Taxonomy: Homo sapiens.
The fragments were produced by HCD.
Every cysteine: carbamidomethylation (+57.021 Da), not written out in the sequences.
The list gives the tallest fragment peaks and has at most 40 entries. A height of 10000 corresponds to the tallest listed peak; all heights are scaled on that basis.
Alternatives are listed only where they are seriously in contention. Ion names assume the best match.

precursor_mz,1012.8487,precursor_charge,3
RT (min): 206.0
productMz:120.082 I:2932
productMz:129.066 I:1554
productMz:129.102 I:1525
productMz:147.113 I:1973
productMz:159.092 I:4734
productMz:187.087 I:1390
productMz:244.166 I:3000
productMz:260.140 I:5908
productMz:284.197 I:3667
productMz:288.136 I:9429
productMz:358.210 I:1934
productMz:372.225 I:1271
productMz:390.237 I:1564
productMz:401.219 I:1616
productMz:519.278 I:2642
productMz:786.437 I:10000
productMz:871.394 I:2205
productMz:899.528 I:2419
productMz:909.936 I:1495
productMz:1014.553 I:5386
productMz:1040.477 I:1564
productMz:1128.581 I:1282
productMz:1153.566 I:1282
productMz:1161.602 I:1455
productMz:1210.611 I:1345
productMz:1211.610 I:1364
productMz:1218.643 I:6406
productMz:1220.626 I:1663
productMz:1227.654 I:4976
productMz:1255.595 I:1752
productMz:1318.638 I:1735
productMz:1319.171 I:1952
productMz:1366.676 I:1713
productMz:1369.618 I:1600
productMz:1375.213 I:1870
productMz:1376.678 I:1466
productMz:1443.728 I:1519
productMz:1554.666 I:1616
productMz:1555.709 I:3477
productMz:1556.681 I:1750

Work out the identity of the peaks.
m/z 147.11: y1 +K
m/z 390.24: y4 +AAT
m/z 519.28: y5 +E
m/z 260.14: y5^2
m/z 786.44: y8 +PAV
m/z 899.53: y9 +L
m/z 1014.55: y10 +D
m/z 1161.60: y11 +F
m/z 1218.64: y12 +G
m/z 1210.61: y22^2
m/z 1318.64: y24^2 +SE
m/z 1375.21: y25^2 +L
m/z 288.14: b2 +TW
m/z 401.22: b3 +L
m/z 1128.58: b9
m/z 1227.65: b10 +V
m/z 909.94: b15^2
m/z 129.10: y1-H2O
m/z 372.23: y4-H2O
m/z 1366.68: y25-NH3^2
m/z 120.08: imm. F
m/z 159.09: imm. W

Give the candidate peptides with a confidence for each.
TWLSENQRLVSQDNFGFDLPAVEAATK, near certain, 99%

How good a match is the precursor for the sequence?
The calculated m/z is 1012.8402, so the error is +8.4 ppm.

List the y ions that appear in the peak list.
y1, y4, y5, y8, y9, y10, y11, y12, y22, y24 and y25.